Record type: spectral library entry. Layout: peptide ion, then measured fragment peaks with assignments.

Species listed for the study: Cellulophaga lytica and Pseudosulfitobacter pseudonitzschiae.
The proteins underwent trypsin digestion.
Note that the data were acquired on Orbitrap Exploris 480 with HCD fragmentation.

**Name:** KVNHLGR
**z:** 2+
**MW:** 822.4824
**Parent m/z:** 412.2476
101.028|4
110.072|6 H immonium
120.867|4
129.102|51
142.247|4
183.150|9
201.115|4
210.160|6 b2-H2O
226.124|5
232.141|11 y2
241.646|5 y4++
280.642|4
281.640|5
298.668|20 y5++
339.691|7 y6-NH3++
345.226|14 y3
348.201|6 y6++
403.736|41 precursor-NH3++
482.279|27 y4
579.299|8 y5-NH3
596.326|100 y5
660.366|6
695.394|55 y6
705.381|8
706.365|10
847.153|6
Match probability: 99%

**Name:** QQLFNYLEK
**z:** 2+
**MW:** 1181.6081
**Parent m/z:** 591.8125
101.071|11 a1
120.081|23 F immonium
129.066|20
129.102|29 y1-H2O
130.086|14 y1-NH3
133.086|32
136.076|17 Y immonium
146.092|14
147.113|31 y1
177.112|8
211.119|7
212.103|12
239.114|16 b2-H2O
240.098|48 b2-NH3
257.124|14 b2
258.145|23 y2-H2O
262.119|9 int(FN)
276.156|24 y2
325.187|14
352.199|8 b3-H2O
353.181|25 b3-NH3
375.203|9 int(LFN)
389.240|22 y3
425.182|12 int(FNY)
538.266|9 int(LFNY)
552.304|24 y4
574.295|12
582.806|100 precursor-H2O++
603.319|9
613.310|20 b5-H2O
649.315|9 y5-NH3
666.346|54 y5
667.340|11
748.380|7
776.373|32 b6-H2O
777.367|17
813.415|84 y6
889.456|16 b7-H2O
926.499|59 y7
1018.499|13 b8-H2O
Match probability: 99%

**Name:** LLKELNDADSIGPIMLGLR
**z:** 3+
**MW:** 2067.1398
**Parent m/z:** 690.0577
127.086|5 int(GP-CO)
129.102|11
136.076|8
155.082|8 int(GP)
173.129|6
175.119|6 y1
183.149|8 int(PI-CO)
199.180|9 a2
211.144|5 int(PI)
227.175|5 b2
242.150|5
268.164|5 int(IGP)
345.224|13 y3
400.247|23 y7++
428.757|6 y8++
458.310|16 y4
506.766|5 b9++
550.286|7 b10++
589.349|36 y5
635.350|6
702.432|14 y6
744.401|8
786.362|6
799.485|57 y7
821.433|5
826.471|6 b7
838.474|6
856.509|100 y8
873.393|5
897.495|5 b8
910.474|6
911.482|7
969.608|9
995.510|5 b9-NH3
1012.530|7 b9
1056.625|5 y10
1081.555|15 b10-H2O
1082.540|16 b10-NH3
1099.567|17 b10
1171.650|5 y11
Match probability: 99%

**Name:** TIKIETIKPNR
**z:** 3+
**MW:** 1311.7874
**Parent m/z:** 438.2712
101.071|5
104.053|18
129.102|100
130.086|6
136.076|22
147.113|14
157.133|8
175.119|5 y1
187.144|57 a2
215.140|9 b2
258.147|4
288.205|5
372.735|12
373.716|6
386.215|34 y3
420.242|4 y7-H2O++
429.251|16
480.258|4
485.788|20 y8++
501.342|5
514.310|13 y4
540.832|5 y9-H2O++
541.325|8 y9-NH3++
549.835|70 y9++
550.803|5
567.279|12
568.294|4
585.361|18 b5
606.374|5 y10++
616.367|34
633.358|6
634.347|7
728.436|12 y6
730.362|4
744.462|21
745.444|6
746.430|20
811.435|8
857.484|15 y7
970.564|6 y8
Match probability: 99%